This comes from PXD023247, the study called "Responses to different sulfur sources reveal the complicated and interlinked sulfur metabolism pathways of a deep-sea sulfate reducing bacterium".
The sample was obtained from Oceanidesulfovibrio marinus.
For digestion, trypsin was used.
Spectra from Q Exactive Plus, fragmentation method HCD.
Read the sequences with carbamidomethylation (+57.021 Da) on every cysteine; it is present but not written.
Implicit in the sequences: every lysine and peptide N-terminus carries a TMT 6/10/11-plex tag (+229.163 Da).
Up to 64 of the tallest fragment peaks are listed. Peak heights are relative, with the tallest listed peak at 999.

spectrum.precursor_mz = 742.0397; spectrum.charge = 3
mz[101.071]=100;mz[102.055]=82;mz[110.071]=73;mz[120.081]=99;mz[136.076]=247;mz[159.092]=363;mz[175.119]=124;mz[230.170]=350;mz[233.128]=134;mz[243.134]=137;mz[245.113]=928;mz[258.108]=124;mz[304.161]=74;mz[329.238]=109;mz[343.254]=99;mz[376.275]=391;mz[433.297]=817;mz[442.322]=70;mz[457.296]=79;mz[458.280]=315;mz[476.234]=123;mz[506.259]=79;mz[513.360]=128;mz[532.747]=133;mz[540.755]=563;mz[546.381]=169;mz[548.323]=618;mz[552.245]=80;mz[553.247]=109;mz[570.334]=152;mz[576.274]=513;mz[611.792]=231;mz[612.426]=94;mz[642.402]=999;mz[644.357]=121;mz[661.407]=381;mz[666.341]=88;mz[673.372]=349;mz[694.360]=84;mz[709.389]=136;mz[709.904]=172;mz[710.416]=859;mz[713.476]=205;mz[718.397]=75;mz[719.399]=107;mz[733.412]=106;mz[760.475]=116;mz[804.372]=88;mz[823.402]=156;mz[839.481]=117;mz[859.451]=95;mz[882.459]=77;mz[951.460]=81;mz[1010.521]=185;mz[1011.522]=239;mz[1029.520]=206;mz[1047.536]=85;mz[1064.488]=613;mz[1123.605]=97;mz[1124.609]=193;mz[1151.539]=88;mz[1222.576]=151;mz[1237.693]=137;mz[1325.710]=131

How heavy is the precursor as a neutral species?
A neutral mass of 2223.097 Da follows from (m/z − 1.00728) × 3.

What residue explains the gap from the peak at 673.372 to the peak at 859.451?
For a gap of 186.079, the match is tryptophan (W), with residue mass 186.079.

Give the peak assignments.
y1 at 175.119, y2 at 304.161, y6 at 804.372, y8 at 1064.488, y8²⁺ at 532.747, b2 at 457.296, b4 at 673.372, b5 at 859.451, b7 at 1047.536, b7-H2O at 1029.520, immonium Q at 101.071, immonium E at 102.055, immonium Y at 136.076, immonium W at 159.092, cleaved tag at 230.170

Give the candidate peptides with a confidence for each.
QVSEWTSIPYEELEER (0.95)

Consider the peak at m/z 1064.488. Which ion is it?
m/z 1064.488 corresponds to y8, i.e. the last 8 residues (PYEELEER), charge 1+.

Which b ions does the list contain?
b2, b4, b5 and b7.

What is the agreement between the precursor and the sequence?
m/z (calc) = 742.0372; error = +3.3 ppm.

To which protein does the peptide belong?
Penicillin-binding protein 2 (mrdA, A0A6M4XAS8), residues 101 to 116.